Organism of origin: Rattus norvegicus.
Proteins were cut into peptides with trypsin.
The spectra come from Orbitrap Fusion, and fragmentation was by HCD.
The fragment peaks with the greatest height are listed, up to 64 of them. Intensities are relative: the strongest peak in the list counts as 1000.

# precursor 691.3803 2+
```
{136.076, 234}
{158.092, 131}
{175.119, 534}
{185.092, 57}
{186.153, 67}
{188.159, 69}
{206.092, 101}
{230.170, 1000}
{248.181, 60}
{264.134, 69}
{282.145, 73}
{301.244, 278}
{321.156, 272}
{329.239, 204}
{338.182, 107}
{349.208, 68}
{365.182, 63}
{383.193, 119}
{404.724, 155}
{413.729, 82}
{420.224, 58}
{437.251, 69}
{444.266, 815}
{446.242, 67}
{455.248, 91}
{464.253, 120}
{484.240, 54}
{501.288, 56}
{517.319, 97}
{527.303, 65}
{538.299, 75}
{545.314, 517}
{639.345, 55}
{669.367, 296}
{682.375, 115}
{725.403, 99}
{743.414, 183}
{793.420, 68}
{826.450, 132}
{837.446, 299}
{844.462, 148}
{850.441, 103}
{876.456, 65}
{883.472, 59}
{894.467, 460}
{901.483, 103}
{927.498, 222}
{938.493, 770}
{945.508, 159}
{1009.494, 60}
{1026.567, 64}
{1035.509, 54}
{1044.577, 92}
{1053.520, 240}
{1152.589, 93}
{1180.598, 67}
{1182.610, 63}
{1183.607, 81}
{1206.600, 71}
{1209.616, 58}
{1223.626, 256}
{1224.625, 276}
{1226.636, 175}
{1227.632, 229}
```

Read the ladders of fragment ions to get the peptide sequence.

From precursor m/z 691.3803 and charge 2+, the neutral mass comes to 1380.746 Da.

y ions read from the C-terminal end; the starting point is water plus a proton (19.018):
y1 175.119: +156.101 = R
y2 338.182: +163.063 = Y
y3 437.251: +99.069 = V
y4 538.299: +101.048 = T
y5 639.345: +101.046 = T
y7 837.446: +198.101 = possibly P + T (order not shown)
y8 938.493: +101.047 = T
y9 1053.520: +115.027 = D
From the final y ion to the full peptide (MH+): 328.23 = V with the terminal +229.16

b series, read from the N-terminus, starting from a proton (1.007):
b1 329.239: +328.232 = V with the terminal +229.16
b2 444.266: +115.027 = D
b3 545.314: +101.048 = T
b5 743.414: +198.100 = possibly P + T (order not shown)
b6 844.462: +101.048 = T
b7 945.508: +101.046 = T
b8 1044.577: +99.069 = V
Gap between the last b ion and the whole peptide (MH+, less water): 319.17 = possibly R + Y (order not shown)

Combined: (tmt)-VDT[198.100 Da]TTVYR. These steps give only the mass of each gap.

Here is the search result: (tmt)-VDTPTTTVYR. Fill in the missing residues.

Gap 198.100 -> PT (198.100)
Peptide mass: 1380.745 Da (calculated).

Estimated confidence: 99%
Annotated peaks: 230.170 [intact tag] | 444.266 [b2] | 938.493 [y8] | 175.119 [y1] | 545.314 [b3] | 837.446 [y7] | 301.244 [a1] | 321.156 [y2-NH3] | 1053.520 [y9] | 136.076 [Y immonium] | 927.498 [b7-H2O] | 329.239 [b1] | 743.414 [b5] | 945.508 [b7] | 844.462 [b6] | 826.450 [b6-H2O] | 158.092 [y1-NH3] | 682.375 [precursor-H2O^2] | 338.182 [y2] | 725.403 [b5-H2O] | 517.319 [a3] | 1044.577 [b8] | 538.299 [y4] | 437.251 [y3] | 527.303 [b3-H2O] | 1026.567 [b8-H2O] | 420.224 [y3-NH3] | 639.345 [y5] | 1035.509 [y9-H2O]